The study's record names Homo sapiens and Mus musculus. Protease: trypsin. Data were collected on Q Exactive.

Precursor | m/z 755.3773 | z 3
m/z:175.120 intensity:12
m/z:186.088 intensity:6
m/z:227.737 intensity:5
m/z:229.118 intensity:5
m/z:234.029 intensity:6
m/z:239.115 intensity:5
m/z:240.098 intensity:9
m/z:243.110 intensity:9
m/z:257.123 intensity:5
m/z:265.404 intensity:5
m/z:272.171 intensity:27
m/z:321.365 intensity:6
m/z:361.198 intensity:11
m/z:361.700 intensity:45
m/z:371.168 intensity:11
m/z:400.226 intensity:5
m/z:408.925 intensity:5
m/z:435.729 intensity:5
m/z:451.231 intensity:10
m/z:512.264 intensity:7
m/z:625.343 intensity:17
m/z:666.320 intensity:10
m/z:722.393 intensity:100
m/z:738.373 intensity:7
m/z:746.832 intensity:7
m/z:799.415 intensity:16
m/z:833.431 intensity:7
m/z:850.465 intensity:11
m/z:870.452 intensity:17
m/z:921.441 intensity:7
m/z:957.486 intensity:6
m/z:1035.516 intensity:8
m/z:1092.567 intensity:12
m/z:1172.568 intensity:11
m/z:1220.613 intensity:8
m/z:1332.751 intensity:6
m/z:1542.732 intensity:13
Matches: {"KGGGAASGGGVASSGAGGQQPPQQPR": "90%"}
Mods: none; Calculated monoisotopic mass: 2263.1054 Da; Explained intensity: 78%; Bond coverage: 12 of 25; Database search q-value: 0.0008; Protein match: Protein Tob2 (TOB2, Q14106); Location: 193-218; Precursor neutral mass: 2263.110 Da; Residues the ladder does not order: K1-V11, G15-A16, G18-Q19, P22-Q23
Explained peaks:
m/z:175.120 intensity:12 ann:y1
m/z:186.088 intensity:6 ann:int. GQ
m/z:227.737 intensity:5 ann:?
m/z:229.118 intensity:5 ann:?
m/z:234.029 intensity:6 ann:?
m/z:239.115 intensity:5 ann:?
m/z:240.098 intensity:9 ann:?
m/z:243.110 intensity:9 ann:int. GGQ
m/z:257.123 intensity:5 ann:int. QQ
m/z:265.404 intensity:5 ann:?
m/z:272.171 intensity:27 ann:y2
m/z:321.365 intensity:6 ann:?
m/z:361.198 intensity:11 ann:?
m/z:361.700 intensity:45 ann:y6^2
m/z:371.168 intensity:11 ann:int. GGQQ
m/z:400.226 intensity:5 ann:y3
m/z:408.925 intensity:5 ann:?
m/z:435.729 intensity:5 ann:b12^2
m/z:451.231 intensity:10 ann:int. QQPP
m/z:512.264 intensity:7 ann:?
m/z:625.343 intensity:17 ann:y5
m/z:666.320 intensity:10 ann:?
m/z:722.393 intensity:100 ann:y6
m/z:738.373 intensity:7 ann:?
m/z:746.832 intensity:7 ann:?
m/z:799.415 intensity:16 ann:b11
m/z:833.431 intensity:7 ann:y7-NH3
m/z:850.465 intensity:11 ann:y7
m/z:870.452 intensity:17 ann:b12
m/z:921.441 intensity:7 ann:?
m/z:957.486 intensity:6 ann:b13
m/z:1035.516 intensity:8 ann:y9
m/z:1092.567 intensity:12 ann:y10
m/z:1172.568 intensity:11 ann:b16
m/z:1220.613 intensity:8 ann:y12
m/z:1332.751 intensity:6 ann:?
m/z:1542.732 intensity:13 ann:b20